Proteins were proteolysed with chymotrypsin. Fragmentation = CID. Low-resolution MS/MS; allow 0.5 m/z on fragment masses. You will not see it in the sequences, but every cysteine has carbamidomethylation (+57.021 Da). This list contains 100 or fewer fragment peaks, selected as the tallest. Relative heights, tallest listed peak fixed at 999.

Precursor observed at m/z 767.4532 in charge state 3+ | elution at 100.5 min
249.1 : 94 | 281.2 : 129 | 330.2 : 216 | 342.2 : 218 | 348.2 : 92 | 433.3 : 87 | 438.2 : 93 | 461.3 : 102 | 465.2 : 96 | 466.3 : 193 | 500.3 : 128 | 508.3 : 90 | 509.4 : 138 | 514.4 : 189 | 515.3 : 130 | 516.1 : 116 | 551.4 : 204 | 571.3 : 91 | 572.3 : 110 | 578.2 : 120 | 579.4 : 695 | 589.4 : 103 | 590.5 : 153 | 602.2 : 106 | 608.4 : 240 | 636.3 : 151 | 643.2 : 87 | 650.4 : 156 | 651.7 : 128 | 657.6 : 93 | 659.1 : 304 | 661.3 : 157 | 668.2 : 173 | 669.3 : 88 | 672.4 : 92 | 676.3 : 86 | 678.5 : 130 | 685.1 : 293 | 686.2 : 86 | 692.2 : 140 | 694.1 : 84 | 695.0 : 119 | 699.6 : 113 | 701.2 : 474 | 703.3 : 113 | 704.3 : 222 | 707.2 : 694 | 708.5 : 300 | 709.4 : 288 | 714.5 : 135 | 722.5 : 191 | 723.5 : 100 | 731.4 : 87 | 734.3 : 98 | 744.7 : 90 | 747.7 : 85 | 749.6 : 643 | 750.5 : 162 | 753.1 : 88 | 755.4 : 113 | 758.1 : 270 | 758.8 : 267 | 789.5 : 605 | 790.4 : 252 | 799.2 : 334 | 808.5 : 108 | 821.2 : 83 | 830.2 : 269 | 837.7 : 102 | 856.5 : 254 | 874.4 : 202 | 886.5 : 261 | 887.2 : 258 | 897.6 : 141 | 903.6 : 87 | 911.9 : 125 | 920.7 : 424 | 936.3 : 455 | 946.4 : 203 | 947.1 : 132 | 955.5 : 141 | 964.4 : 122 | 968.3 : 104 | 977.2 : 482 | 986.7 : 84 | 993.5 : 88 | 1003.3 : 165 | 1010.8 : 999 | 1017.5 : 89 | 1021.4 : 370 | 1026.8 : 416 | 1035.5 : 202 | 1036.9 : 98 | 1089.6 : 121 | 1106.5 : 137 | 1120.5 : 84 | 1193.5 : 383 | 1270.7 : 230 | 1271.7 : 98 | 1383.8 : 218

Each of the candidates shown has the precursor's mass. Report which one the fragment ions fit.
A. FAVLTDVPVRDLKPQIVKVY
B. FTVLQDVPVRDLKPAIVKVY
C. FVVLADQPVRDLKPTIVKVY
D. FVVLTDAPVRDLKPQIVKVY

B. Compare the matched b and y ions: 6 for A, 24 for B, 8 for C and 6 for D.

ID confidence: 0.99
Ion assignments: 249.1 b2, 281.2 y2, 330.2 b3-H2O, 348.2 b3, 461.3 b4, 508.3 y4, 572.3 b5-NH3, 589.4 b5, 701.2 y12(2+), 704.3 b6, 707.2 b19(3+), 749.6 y13(2+), 789.5 y7, 790.4 y7+i, 799.2 y14(2+), 856.5 y15(2+), 920.7 y16(2+), 977.2 y17(2+), 1010.8 b18(2+), 1026.8 y18(2+), 1270.7 b11, 1271.7 b11+i, 1383.8 b12